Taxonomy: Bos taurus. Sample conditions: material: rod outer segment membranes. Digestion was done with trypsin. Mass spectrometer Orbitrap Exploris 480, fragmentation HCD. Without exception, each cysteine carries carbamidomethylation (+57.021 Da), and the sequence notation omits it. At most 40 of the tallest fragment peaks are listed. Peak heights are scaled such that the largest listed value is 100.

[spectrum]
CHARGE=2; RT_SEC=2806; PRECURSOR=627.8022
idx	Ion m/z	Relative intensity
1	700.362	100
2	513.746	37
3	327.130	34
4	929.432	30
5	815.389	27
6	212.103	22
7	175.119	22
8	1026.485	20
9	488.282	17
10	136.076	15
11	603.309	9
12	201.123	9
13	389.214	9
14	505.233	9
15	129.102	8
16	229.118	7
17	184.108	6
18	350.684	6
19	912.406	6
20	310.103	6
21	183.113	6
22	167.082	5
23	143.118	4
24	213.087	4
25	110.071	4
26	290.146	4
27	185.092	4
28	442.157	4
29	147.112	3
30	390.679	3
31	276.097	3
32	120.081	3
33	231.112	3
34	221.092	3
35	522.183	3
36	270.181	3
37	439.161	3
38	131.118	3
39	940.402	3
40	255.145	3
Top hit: LDPNDPDVVDR
Estimated confidence: 99%
PTMs: none
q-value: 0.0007
Specificity: one end was not made by the enzyme
Labelled peaks: 175.119 = y1, 290.146 = y2, 389.214 = y3, 488.282 = y4, 603.309 = y5, 700.362 = y6, 350.684 = y6 2+, 815.389 = y7, 929.432 = y8, 1026.485 = y9, 513.746 = y9 2+, 229.118 = b2, 912.406 = y8-NH3, 505.233 = y9-NH3 2+, 201.123 = a2, 184.108 = int. PN-CO, 185.092 = int. DP-CO, 212.103 = int. PN, 213.087 = int. DP, 327.130 = int. DPN, 442.157 = int. DPND